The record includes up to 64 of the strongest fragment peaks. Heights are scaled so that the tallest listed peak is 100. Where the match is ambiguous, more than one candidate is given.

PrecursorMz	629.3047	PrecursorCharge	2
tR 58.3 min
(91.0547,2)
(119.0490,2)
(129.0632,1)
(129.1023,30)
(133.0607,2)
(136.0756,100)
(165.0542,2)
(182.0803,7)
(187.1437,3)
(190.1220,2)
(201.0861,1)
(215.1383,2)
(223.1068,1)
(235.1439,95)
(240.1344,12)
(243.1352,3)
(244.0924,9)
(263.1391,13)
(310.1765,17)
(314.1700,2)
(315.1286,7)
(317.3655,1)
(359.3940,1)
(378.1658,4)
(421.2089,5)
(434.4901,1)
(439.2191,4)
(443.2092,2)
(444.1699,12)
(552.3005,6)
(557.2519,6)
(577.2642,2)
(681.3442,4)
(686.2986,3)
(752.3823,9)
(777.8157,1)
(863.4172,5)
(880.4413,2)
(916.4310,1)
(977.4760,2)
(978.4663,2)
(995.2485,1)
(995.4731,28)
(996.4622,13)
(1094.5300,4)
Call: YVDQAELEKY
Reliability: 0.99
PTMs: none
Formula: C57H84N12O20
Calculated monoisotopic mass: 1256.5925 Da
Precursor error: +1.9 ppm
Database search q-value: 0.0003
Neutral mass: 1256.595 Da
Stretches of unproven order: none
Labelled peaks: imm Y (136.0756), y1 (182.0803), int(AE) (201.0861), int(EL-CO) (215.1383), a2 (235.1439), int(EL) (243.1352), int(DQ) (244.0924), b2 (263.1391), y2 (310.1765), int(AEL) (314.1700), int(DQA) (315.1286), b3 (378.1658), y3-H2O (421.2089), y3 (439.2191), int(DQAE) (444.1699), y4 (552.3005), b5 (577.2642), y5 (681.3442), y6 (752.3823), y7-NH3 (863.4172), y7 (880.4413), y8 (995.4731), y9 (1094.5300)

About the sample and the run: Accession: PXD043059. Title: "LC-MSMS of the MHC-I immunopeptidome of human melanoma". Material from Homo sapiens was analysed. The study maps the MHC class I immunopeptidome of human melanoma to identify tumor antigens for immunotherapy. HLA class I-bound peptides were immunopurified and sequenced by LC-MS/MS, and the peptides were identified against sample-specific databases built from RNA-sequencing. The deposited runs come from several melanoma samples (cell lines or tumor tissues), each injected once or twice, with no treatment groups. Sample conditions: extract: MHC class I immunoprecipitated peptides. Digestion: none; peptides measured without protease treatment. Instrument used: orbitrap.